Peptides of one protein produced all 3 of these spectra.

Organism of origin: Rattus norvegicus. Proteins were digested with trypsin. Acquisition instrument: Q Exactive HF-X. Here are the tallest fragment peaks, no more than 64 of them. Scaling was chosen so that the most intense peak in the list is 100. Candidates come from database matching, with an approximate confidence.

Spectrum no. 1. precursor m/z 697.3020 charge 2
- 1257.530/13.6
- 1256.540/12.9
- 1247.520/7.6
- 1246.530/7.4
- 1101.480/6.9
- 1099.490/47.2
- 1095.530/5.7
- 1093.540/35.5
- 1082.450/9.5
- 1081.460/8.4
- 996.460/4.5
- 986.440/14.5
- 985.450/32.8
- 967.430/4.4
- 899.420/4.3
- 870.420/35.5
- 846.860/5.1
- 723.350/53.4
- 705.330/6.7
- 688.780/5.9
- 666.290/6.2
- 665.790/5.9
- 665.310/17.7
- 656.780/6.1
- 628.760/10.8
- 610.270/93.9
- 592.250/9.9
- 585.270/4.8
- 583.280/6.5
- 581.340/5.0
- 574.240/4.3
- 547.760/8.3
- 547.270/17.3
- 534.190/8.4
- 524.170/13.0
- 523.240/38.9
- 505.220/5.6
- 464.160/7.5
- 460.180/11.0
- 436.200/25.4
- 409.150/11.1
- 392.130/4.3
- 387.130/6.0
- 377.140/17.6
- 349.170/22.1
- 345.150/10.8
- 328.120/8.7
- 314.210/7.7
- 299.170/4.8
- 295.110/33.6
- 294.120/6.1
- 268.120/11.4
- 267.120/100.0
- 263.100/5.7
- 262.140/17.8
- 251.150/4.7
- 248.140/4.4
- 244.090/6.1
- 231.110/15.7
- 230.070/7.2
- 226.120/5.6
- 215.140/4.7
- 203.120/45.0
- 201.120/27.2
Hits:
- M(+15.99)FNDFLSSSSDK | high, 99%
What each peak is:
- 1257.530/13.6 "unknown"
- 1256.540/12.9 "unknown"
- 1247.520/7.6 "unknown"
- 1246.530/7.4 "unknown"
- 1101.480/6.9 "unknown"
- 1099.490/47.2 "y10"
- 1095.530/5.7 "unknown"
- 1093.540/35.5 "unknown"
- 1082.450/9.5 "y10-NH3"
- 1081.460/8.4 "y10-H2O"
- 996.460/4.5 "unknown"
- 986.440/14.5 "unknown"
- 985.450/32.8 "y9"
- 967.430/4.4 "y9-H2O"
- 899.420/4.3 "unknown"
- 870.420/35.5 "y8"
- 846.860/5.1 "unknown"
- 723.350/53.4 "y7"
- 705.330/6.7 "y7-H2O"
- 688.780/5.9 "parent-NH3^2+"
- 666.290/6.2 "unknown"
- 665.790/5.9 "unknown"
- 665.310/17.7 "unknown"
- 656.780/6.1 "unknown"
- 628.760/10.8 "unknown"
- 610.270/93.9 "y6"
- 592.250/9.9 "y6-H2O"
- 585.270/4.8 "unknown"
- 583.280/6.5 "unknown"
- 581.340/5.0 "unknown"
- 574.240/4.3 "unknown"
- 547.760/8.3 "unknown"
- 547.270/17.3 "unknown"
- 534.190/8.4 "unknown"
- 524.170/13.0 "unknown"
- 523.240/38.9 "y5"
- 505.220/5.6 "y5-H2O"
- 464.160/7.5 "unknown"
- 460.180/11.0 "b4-CH4SO"
- 436.200/25.4 "y4"
- 409.150/11.1 "b3"
- 392.130/4.3 "b3-NH3"
- 387.130/6.0 "unknown"
- 377.140/17.6 "unknown"
- 349.170/22.1 "y3"
- 345.150/10.8 "unknown"
- 328.120/8.7 "unknown"
- 314.210/7.7 "unknown"
- 299.170/4.8 "unknown"
- 295.110/33.6 "b2"
- 294.120/6.1 "unknown"
- 268.120/11.4 "unknown"
- 267.120/100.0 "a2"
- 263.100/5.7 "internal DF"
- 262.140/17.8 "y2"
- 251.150/4.7 "unknown"
- 248.140/4.4 "unknown"
- 244.090/6.1 "unknown"
- 231.110/15.7 "unknown"
- 230.070/7.2 "unknown"
- 226.120/5.6 "unknown"
- 215.140/4.7 "unknown"
- 203.120/45.0 "unknown"
- 201.120/27.2 "unknown"

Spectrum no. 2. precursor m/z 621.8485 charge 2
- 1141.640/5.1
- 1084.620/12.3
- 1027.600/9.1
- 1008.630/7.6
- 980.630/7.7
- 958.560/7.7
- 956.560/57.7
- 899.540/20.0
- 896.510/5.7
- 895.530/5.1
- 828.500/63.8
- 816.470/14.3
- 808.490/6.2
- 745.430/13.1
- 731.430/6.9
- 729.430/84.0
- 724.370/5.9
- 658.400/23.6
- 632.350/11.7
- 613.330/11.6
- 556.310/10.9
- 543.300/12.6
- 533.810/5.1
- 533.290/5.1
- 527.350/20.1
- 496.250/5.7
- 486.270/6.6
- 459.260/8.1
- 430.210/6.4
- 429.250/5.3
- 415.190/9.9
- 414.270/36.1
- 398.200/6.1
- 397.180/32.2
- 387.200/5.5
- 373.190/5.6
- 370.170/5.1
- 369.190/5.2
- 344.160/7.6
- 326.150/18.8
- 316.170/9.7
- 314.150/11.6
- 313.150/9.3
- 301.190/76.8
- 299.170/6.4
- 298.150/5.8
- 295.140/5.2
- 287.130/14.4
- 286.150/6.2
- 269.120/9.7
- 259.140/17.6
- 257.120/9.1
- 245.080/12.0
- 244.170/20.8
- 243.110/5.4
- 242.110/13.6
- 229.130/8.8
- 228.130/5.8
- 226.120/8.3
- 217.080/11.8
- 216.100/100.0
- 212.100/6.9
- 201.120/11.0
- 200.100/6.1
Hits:
- TGGAGAVAMLIGPK | high, 99%
What each peak is:
- 1141.640/5.1 "y13"
- 1084.620/12.3 "y12"
- 1027.600/9.1 "y11"
- 1008.630/7.6 "unknown"
- 980.630/7.7 "unknown"
- 958.560/7.7 "unknown"
- 956.560/57.7 "y10"
- 899.540/20.0 "y9"
- 896.510/5.7 "unknown"
- 895.530/5.1 "unknown"
- 828.500/63.8 "y8"
- 816.470/14.3 "unknown"
- 808.490/6.2 "unknown"
- 745.430/13.1 "unknown"
- 731.430/6.9 "unknown"
- 729.430/84.0 "y7"
- 724.370/5.9 "unknown"
- 658.400/23.6 "y6"
- 632.350/11.7 "unknown"
- 613.330/11.6 "parent-NH3^2+"
- 556.310/10.9 "unknown"
- 543.300/12.6 "unknown"
- 533.810/5.1 "unknown"
- 533.290/5.1 "unknown"
- 527.350/20.1 "y5"
- 496.250/5.7 "b7-H2O"
- 486.270/6.6 "unknown"
- 459.260/8.1 "unknown"
- 430.210/6.4 "unknown"
- 429.250/5.3 "internal AMLI"
- 415.190/9.9 "b6"
- 414.270/36.1 "y4"
- 398.200/6.1 "unknown"
- 397.180/32.2 "b6-H2O"
- 387.200/5.5 "a6"
- 373.190/5.6 "internal AVAM"
- 370.170/5.1 "unknown"
- 369.190/5.2 "unknown"
- 344.160/7.6 "b5"
- 326.150/18.8 "b5-H2O"
- 316.170/9.7 "internal AML"
- 314.150/11.6 "unknown"
- 313.150/9.3 "unknown"
- 301.190/76.8 "y3"
- 299.170/6.4 "internal AGAV"
- 298.150/5.8 "unknown"
- 295.140/5.2 "unknown"
- 287.130/14.4 "b4"
- 286.150/6.2 "unknown"
- 269.120/9.7 "b4-H2O"
- 259.140/17.6 "a4"
- 257.120/9.1 "unknown"
- 245.080/12.0 "unknown"
- 244.170/20.8 "y2"
- 243.110/5.4 "internal GGAG"
- 242.110/13.6 "unknown"
- 229.130/8.8 "unknown"
- 228.130/5.8 "unknown"
- 226.120/8.3 "unknown"
- 217.080/11.8 "unknown"
- 216.100/100.0 "b3"
- 212.100/6.9 "unknown"
- 201.120/11.0 "unknown"
- 200.100/6.1 "unknown"

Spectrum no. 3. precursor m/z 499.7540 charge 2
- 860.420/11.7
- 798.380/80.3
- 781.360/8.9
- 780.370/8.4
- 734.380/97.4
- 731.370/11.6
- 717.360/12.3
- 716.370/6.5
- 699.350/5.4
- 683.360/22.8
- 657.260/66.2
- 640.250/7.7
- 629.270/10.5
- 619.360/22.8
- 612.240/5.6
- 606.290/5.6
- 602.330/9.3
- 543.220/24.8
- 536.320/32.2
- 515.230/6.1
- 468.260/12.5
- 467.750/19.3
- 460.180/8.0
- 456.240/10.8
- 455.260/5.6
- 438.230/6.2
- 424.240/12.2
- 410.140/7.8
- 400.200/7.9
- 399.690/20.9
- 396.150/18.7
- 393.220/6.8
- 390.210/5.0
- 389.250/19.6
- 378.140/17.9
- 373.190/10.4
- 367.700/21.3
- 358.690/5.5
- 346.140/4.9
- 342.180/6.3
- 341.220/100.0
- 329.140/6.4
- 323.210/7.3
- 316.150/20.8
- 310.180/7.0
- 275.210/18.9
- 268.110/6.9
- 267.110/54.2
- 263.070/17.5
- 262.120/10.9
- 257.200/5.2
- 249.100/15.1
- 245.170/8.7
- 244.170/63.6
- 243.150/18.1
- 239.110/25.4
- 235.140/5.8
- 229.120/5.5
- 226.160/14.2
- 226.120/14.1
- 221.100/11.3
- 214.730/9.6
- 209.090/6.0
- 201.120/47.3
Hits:
- SLDM(+15.99)FNKK | high, 99%
What each peak is:
- 860.420/11.7 "unknown"
- 798.380/80.3 "y6"
- 781.360/8.9 "y6-NH3"
- 780.370/8.4 "y6-H2O"
- 734.380/97.4 "y6-CH4SO"
- 731.370/11.6 "unknown"
- 717.360/12.3 "unknown"
- 716.370/6.5 "unknown"
- 699.350/5.4 "unknown"
- 683.360/22.8 "y5"
- 657.260/66.2 "unknown"
- 640.250/7.7 "unknown"
- 629.270/10.5 "unknown"
- 619.360/22.8 "y5-CH4SO"
- 612.240/5.6 "unknown"
- 606.290/5.6 "unknown"
- 602.330/9.3 "unknown"
- 543.220/24.8 "unknown"
- 536.320/32.2 "y4"
- 515.230/6.1 "unknown"
- 468.260/12.5 "unknown"
- 467.750/19.3 "parent-CH4SO^2+"
- 460.180/8.0 "unknown"
- 456.240/10.8 "y7^2+"
- 455.260/5.6 "unknown"
- 438.230/6.2 "unknown"
- 424.240/12.2 "y7-CH4SO^2+"
- 410.140/7.8 "internal DM(+15.99)F"
- 400.200/7.9 "unknown"
- 399.690/20.9 "y6^2+"
- 396.150/18.7 "unknown"
- 393.220/6.8 "unknown"
- 390.210/5.0 "internal FNK"
- 389.250/19.6 "y3"
- 378.140/17.9 "unknown"
- 373.190/10.4 "unknown"
- 367.700/21.3 "unknown"
- 358.690/5.5 "unknown"
- 346.140/4.9 "unknown"
- 342.180/6.3 "y5^2+"
- 341.220/100.0 "unknown"
- 329.140/6.4 "unknown"
- 323.210/7.3 "unknown"
- 316.150/20.8 "b3"
- 310.180/7.0 "y5-CH4SO^2+"
- 275.210/18.9 "y2"
- 268.110/6.9 "unknown"
- 267.110/54.2 "unknown"
- 263.070/17.5 "unknown"
- 262.120/10.9 "unknown"
- 257.200/5.2 "unknown"
- 249.100/15.1 "unknown"
- 245.170/8.7 "unknown"
- 244.170/63.6 "unknown"
- 243.150/18.1 "unknown"
- 239.110/25.4 "unknown"
- 235.140/5.8 "unknown"
- 229.120/5.5 "unknown"
- 226.160/14.2 "unknown"
- 226.120/14.1 "unknown"
- 221.100/11.3 "unknown"
- 214.730/9.6 "unknown"
- 209.090/6.0 "unknown"
- 201.120/47.3 "b2"

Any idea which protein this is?
Hydroxymethylglutaryl-CoA synthase, mitochondrial (Hmgcs2, P22791).

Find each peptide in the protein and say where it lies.
TGGAGAVAMLIGPK (208-221), MFNDFLSSSSDK (316-327), SLDMFNKK (360-367).

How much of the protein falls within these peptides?
34 of the 508 residues, or 7%.